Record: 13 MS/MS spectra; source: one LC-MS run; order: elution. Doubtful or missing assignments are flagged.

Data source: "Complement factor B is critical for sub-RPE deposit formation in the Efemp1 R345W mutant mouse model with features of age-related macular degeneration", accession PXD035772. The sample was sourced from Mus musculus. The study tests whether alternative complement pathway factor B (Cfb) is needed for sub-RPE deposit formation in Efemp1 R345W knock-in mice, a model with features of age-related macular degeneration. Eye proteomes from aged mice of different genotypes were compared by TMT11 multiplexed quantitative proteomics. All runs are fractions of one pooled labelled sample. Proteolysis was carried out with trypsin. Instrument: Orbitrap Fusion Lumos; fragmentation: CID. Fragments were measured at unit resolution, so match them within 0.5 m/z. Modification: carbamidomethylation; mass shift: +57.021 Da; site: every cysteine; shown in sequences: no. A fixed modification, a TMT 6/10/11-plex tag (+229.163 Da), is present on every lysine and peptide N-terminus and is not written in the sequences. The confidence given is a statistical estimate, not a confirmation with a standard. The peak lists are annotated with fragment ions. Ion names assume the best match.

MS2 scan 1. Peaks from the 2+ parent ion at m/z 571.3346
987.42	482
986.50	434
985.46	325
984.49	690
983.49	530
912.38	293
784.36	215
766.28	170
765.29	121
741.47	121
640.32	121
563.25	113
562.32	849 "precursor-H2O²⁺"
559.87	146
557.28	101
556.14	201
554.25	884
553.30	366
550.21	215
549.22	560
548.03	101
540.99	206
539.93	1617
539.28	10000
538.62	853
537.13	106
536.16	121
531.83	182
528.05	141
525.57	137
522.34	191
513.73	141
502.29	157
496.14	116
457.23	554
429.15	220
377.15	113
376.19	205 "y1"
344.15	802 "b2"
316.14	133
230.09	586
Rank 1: GGGTYTK
ID confidence: 0.90
Theoretical neutral mass: 1140.6545 Da
Mass error: +0.2 ppm
Intensity explained: 8%

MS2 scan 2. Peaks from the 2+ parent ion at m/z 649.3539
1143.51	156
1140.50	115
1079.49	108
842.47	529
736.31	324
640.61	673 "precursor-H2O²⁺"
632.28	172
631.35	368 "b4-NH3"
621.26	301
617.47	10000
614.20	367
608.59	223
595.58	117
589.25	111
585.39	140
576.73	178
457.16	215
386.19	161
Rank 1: TM[Oxidation]AVNCK
ID confidence: 0.60

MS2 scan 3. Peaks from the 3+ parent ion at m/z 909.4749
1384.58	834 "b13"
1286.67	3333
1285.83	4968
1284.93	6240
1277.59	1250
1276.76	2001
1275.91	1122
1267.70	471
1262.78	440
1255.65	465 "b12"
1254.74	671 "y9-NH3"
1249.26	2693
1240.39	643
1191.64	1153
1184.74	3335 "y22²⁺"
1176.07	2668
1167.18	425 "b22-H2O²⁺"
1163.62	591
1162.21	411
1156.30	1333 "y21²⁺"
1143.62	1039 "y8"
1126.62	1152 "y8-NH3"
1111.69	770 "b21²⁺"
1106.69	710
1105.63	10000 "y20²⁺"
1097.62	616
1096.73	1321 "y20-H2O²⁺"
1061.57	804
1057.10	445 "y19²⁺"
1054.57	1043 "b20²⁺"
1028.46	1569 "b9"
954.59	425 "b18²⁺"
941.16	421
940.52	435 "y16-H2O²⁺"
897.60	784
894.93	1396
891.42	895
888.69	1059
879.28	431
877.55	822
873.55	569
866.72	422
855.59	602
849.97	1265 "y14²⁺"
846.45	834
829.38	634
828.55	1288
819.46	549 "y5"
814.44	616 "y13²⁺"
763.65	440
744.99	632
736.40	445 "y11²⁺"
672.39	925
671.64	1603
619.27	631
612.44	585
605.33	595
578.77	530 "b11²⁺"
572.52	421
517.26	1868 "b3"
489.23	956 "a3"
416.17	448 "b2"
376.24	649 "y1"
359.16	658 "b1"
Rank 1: EGTPGGTAQAGVEAQPARAENEK
ID confidence: 0.99
Theoretical neutral mass: 2725.4037 Da
Mass error: -0.3 ppm
Intensity explained: 42%

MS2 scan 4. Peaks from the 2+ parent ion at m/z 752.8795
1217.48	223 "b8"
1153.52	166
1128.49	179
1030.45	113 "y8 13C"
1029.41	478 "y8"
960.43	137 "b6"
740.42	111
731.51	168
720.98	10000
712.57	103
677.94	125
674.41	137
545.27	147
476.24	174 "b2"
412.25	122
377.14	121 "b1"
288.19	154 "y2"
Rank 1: M[Oxidation]VPEEEQELR
ID confidence: 0.90
Theoretical neutral mass: 1503.7442 Da
Mass error: +0.2 ppm
Intensity explained: 11%

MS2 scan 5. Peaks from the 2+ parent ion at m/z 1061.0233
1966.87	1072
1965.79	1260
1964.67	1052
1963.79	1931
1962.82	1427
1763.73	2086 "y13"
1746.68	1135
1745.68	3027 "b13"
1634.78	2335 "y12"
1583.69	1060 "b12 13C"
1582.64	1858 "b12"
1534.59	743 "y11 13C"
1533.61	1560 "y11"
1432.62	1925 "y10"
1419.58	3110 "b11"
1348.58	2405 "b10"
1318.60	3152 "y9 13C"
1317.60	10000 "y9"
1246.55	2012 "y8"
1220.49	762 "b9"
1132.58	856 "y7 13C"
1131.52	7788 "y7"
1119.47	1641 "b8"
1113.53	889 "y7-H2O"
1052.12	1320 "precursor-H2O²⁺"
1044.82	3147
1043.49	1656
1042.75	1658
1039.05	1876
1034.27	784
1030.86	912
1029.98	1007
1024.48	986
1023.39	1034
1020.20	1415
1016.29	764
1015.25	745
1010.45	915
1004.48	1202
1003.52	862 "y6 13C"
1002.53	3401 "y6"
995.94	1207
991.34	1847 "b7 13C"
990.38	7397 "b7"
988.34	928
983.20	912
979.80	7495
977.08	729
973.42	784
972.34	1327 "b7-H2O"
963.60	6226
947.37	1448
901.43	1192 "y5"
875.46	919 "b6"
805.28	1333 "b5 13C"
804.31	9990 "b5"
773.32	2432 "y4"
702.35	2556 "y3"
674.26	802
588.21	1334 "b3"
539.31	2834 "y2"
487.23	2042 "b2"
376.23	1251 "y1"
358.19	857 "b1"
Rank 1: QETTDADETQAYYK
ID confidence: 0.99
Theoretical neutral mass: 2120.0315 Da
Mass error: +0.2 ppm
Intensity explained: 66%

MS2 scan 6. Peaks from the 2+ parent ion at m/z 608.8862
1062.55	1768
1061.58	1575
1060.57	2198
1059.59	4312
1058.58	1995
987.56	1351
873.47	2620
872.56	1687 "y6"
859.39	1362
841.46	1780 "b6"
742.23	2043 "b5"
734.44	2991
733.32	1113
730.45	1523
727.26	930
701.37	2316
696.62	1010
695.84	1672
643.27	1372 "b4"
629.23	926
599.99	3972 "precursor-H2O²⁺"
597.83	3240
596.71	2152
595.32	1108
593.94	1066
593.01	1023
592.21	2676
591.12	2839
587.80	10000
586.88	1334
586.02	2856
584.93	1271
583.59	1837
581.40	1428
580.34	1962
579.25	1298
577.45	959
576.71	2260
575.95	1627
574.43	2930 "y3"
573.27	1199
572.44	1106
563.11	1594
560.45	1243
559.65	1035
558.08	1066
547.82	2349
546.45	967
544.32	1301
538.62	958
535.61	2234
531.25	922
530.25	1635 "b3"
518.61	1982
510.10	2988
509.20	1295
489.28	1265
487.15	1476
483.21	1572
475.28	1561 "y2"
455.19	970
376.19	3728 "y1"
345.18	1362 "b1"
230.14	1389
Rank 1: DANIVVK
ID confidence: 0.90
Theoretical neutral mass: 1215.7593 Da
Mass error: -1.2 ppm
Intensity explained: 18%

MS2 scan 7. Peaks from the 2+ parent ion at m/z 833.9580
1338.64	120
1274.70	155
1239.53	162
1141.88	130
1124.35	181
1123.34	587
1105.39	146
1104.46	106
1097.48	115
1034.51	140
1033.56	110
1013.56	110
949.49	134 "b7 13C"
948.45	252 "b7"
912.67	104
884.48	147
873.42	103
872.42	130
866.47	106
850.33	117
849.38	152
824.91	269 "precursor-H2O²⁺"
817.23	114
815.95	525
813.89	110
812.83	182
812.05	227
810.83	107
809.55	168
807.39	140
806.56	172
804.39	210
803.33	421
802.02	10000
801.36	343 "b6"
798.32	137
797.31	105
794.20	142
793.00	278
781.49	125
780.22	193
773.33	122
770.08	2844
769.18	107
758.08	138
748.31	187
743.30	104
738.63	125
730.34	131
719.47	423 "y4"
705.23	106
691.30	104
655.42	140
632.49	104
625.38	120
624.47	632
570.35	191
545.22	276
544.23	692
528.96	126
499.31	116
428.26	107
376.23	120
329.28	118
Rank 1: VVAACAM[Oxidation]PVM[Oxidation]K
ID confidence: 0.90
Theoretical neutral mass: 1665.9022 Da
Mass error: -0.4 ppm
Intensity explained: 6%

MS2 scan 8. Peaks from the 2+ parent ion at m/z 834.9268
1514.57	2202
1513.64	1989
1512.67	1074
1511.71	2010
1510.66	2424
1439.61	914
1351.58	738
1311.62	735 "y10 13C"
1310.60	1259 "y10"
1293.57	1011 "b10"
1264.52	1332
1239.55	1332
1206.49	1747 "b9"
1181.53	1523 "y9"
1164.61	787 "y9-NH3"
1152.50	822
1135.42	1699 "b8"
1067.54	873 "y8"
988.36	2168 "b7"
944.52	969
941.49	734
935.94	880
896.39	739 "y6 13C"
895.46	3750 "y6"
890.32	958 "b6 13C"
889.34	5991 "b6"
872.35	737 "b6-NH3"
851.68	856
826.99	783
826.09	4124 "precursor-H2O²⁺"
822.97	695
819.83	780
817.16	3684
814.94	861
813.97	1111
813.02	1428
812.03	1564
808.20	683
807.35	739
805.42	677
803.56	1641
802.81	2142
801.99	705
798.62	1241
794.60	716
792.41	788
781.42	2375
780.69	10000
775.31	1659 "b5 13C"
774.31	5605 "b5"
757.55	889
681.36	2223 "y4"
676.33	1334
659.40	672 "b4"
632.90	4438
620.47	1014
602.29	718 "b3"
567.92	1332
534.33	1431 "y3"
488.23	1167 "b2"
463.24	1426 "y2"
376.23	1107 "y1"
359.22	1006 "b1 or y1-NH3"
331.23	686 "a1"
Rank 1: EENGDDVFASK
ID confidence: 0.99
Theoretical neutral mass: 1667.8408 Da
Mass error: -1.1 ppm
Intensity explained: 43%

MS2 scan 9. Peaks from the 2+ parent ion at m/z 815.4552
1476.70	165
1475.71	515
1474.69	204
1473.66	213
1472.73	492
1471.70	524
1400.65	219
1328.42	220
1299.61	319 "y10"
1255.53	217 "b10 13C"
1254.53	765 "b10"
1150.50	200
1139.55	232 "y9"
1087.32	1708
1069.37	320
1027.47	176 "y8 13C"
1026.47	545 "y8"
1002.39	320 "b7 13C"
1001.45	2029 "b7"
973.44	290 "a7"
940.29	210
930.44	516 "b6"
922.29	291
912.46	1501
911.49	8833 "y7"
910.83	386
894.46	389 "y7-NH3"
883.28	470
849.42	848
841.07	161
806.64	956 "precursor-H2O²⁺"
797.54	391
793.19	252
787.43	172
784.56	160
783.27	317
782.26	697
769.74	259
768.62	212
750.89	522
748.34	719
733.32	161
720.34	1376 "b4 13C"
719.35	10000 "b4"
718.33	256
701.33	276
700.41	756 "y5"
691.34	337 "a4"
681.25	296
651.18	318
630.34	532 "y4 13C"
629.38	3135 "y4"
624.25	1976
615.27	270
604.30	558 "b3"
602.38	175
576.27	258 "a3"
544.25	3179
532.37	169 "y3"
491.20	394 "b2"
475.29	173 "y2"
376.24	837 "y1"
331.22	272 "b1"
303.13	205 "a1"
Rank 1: TCLDPNAPGVK
ID confidence: 0.99
Theoretical neutral mass: 1628.8962 Da
Mass error: -0.2 ppm
Intensity explained: 64%

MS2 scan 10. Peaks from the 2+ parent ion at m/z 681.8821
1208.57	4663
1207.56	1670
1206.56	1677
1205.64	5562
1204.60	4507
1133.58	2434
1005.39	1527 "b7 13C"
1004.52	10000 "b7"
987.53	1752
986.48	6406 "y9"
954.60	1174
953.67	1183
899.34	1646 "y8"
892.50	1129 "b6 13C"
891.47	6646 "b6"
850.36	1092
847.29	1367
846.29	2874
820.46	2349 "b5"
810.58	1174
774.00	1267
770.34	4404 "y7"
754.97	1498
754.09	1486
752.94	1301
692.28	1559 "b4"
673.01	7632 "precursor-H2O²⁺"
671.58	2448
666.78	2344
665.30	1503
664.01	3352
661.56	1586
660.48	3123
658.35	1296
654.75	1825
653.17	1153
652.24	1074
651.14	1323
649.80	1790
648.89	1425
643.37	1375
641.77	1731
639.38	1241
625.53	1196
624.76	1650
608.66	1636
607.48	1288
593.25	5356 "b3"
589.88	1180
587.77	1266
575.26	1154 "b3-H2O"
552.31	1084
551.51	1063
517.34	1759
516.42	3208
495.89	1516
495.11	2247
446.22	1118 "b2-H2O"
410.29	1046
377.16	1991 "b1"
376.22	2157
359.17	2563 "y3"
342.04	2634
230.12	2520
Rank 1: FSEVQALPSR
ID confidence: 0.99
Theoretical neutral mass: 1361.7506 Da
Mass error: -0.7 ppm
Intensity explained: 37%

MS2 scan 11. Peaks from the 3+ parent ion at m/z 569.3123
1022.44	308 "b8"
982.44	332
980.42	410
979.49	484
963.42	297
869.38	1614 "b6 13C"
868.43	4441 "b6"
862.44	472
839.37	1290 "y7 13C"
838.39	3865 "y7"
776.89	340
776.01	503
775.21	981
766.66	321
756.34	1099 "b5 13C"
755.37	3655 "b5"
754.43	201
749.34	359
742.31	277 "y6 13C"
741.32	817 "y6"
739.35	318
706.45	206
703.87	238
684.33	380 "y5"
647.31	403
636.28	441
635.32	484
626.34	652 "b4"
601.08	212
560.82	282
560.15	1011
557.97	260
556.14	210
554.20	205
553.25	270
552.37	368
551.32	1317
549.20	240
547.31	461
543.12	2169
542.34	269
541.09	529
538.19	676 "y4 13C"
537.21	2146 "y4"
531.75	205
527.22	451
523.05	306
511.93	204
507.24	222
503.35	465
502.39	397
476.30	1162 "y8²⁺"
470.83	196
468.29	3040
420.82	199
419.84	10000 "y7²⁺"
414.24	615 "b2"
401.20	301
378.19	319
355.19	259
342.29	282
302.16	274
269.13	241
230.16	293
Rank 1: LAPDELPGFPQHR
ID confidence: 0.99
Theoretical neutral mass: 1704.9150 Da
Mass error: +0.0 ppm
Intensity explained: 60%

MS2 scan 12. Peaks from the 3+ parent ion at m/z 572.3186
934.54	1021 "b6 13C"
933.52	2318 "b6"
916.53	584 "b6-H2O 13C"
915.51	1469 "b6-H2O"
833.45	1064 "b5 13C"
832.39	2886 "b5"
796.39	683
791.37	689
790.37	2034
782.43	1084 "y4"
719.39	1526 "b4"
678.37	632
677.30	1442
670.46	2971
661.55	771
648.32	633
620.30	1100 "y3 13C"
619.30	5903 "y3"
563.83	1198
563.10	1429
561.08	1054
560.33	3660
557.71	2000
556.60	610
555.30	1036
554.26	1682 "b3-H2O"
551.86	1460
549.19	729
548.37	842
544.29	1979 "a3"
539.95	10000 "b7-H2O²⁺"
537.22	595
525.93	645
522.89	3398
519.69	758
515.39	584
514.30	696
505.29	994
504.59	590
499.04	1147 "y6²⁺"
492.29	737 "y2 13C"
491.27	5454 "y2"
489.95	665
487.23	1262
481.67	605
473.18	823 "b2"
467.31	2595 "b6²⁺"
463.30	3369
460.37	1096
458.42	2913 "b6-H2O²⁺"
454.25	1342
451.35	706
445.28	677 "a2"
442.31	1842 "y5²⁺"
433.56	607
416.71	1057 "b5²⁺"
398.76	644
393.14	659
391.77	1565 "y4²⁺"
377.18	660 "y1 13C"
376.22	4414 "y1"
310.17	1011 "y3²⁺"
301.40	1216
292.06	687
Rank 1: ENVFLTYQDK
ID confidence: 0.99
Theoretical neutral mass: 1713.9343 Da
Mass error: -0.2 ppm
Intensity explained: 56%

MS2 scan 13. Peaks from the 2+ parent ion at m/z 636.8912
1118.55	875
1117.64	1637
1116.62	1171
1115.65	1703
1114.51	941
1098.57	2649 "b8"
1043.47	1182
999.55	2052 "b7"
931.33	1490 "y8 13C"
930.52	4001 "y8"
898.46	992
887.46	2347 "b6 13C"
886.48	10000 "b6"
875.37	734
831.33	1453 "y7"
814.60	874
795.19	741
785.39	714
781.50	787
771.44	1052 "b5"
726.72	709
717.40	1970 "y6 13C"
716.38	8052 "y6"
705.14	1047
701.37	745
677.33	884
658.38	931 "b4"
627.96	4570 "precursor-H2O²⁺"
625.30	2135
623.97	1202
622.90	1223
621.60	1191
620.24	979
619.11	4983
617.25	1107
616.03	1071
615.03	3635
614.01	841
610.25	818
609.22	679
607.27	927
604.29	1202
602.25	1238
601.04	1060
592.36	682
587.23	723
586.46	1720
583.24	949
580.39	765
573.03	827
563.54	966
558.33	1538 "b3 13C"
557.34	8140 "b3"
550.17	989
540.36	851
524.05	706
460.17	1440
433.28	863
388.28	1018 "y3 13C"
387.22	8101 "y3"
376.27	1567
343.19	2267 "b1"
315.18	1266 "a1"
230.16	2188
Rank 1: IVDTIDIVR
ID confidence: 0.99
Theoretical neutral mass: 1271.7652 Da
Mass error: +2.1 ppm
Intensity explained: 53%